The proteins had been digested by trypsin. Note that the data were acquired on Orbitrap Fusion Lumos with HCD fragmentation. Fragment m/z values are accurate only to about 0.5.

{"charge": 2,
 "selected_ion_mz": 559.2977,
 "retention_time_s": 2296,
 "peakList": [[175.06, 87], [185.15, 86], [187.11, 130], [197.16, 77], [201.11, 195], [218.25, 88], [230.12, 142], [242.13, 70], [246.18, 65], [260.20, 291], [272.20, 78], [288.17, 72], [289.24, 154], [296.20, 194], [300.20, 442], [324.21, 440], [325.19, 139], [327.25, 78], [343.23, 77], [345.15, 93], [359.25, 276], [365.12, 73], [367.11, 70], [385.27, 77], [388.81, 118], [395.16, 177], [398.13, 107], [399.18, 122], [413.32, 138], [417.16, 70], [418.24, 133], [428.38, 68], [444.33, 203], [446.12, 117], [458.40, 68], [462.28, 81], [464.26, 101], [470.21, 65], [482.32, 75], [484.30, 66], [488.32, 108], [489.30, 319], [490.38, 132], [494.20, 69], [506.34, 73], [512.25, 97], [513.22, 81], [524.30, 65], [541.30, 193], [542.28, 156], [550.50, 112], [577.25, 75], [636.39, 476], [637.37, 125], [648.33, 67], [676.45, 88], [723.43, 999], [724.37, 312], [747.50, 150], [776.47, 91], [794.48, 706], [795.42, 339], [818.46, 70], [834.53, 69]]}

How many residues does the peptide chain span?
Number of residues: 11.

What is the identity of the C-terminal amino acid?
That is lysine (K).

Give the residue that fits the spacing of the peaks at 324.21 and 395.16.
The gap equals 70.95 and corresponds to alanine (A), which has a residue mass of 71.04.

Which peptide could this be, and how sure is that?
[Gln->pyro-Glu]-QLVASFAEAAK (confidence 99%)

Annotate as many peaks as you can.
197.16 [a2], 201.11 [y2-17], 218.25 [y2], 272.20 [y3-17], 289.24 [y3], 296.20 [a3], 324.21 [b3], 395.16 [b4], 418.24 [y4], 464.26 [b5-18], 482.32 [b5], 489.30 [y5], 490.38 [y5 isotope], 550.50 [p-18^2+], 636.39 [y6], 637.37 [y6 isotope], 723.43 [y7], 724.37 [y7 isotope], 776.47 [y8-18], 794.48 [y8], 795.42 [y8 isotope]

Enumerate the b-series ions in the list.
b3, b4 and b5.

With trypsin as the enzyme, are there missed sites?
Zero missed sites.

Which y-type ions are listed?
y2, y3, y4, y5, y6, y7 and y8.